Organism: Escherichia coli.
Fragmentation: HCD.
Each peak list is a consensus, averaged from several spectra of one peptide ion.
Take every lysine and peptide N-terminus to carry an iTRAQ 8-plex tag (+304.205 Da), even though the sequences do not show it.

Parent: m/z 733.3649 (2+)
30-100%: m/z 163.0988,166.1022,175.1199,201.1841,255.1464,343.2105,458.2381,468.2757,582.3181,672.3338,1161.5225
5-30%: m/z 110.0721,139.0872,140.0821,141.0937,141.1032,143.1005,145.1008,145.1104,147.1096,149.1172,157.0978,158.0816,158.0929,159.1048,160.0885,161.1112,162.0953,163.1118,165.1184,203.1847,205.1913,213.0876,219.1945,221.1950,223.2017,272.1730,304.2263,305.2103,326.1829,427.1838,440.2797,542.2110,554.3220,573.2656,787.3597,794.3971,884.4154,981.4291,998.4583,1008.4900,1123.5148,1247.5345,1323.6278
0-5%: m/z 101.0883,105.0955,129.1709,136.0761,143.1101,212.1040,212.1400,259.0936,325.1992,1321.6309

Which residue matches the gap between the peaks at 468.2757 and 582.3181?
Here the gap is 114.0424, a match for asparagine (N) with its residue mass of 114.0429.

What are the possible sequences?
YNPDVDDAPR [firm]

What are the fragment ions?
136.0761 (Imm-Y) | 158.0929 (y1-NH3) | 175.1199 (y1) | 212.1040 (int NP) | 213.0876 (int PD) | 255.1464 (y2-NH3) | 272.1730 (y2) | 305.2103 (intact tag) | 325.1992 (y3-H2O) | 326.1829 (y3-NH3) | 343.2105 (y3) | 427.1838 (int PDVD) | 440.2797 (a1) | 458.2381 (y4) | 468.2757 (b1) | 542.2110 (int PDVDD) | 554.3220 (a2) | 573.2656 (y5) | 582.3181 (b2) | 672.3338 (y6) | 787.3597 (y7) | 794.3971 (b4) | 884.4154 (y8) | 981.4291 (y9-NH3) | 998.4583 (y9) | 1008.4900 (b6)